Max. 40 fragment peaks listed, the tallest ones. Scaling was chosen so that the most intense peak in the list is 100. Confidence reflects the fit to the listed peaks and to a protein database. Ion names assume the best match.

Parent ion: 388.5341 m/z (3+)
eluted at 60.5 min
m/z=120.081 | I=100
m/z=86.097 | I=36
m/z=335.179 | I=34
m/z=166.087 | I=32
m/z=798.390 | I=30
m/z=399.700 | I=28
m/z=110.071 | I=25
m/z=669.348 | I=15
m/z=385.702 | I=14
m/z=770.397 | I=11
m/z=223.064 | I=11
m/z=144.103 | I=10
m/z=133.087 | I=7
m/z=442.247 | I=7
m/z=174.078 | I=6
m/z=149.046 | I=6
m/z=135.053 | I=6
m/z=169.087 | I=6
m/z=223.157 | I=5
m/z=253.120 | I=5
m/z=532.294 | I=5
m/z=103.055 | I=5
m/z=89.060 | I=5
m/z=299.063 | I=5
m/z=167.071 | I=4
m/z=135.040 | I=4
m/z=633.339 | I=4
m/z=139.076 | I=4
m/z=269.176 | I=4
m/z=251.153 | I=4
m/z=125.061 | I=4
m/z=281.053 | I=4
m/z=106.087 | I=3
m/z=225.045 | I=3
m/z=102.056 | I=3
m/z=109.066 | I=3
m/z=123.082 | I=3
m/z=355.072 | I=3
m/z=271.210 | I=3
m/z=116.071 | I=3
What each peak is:
| m/z | ion |
|---|---|
| 86.10 | imm. L/I |
| 102.06 | imm. E |
| 110.07 | imm. H |
| 120.08 | imm. F |
| 166.09 | y1 |
| 223.16 | a2 |
| 251.15 | b2 |
| 253.12 | y2 |
| 335.18 | b5(2+) |
| 399.70 | b6(2+) |
| 532.29 | int. IRFD |
| 669.35 | b5 |
| 770.40 | a6 |
| 798.39 | b6 |
Call: HIRFDEISF, very high
Modifications: none
Calculated mass: 1162.5771 Da
Precursor mass error: +2.9 ppm

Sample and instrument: Sample origin: Homo sapiens. Experimental condition: strain: 721.221 B-lymphoblastoid cell line (monoallelic HLA); material: cells; genotype: HLA-B*15:02; treatment: no drug; extract: HLA class I-bound peptides (W6/32 immunoprecipitation, acid elution). These peptides were analyzed without prior protease digestion. Spectra were acquired by HCD fragmentation; the instrument was Orbitrap Fusion.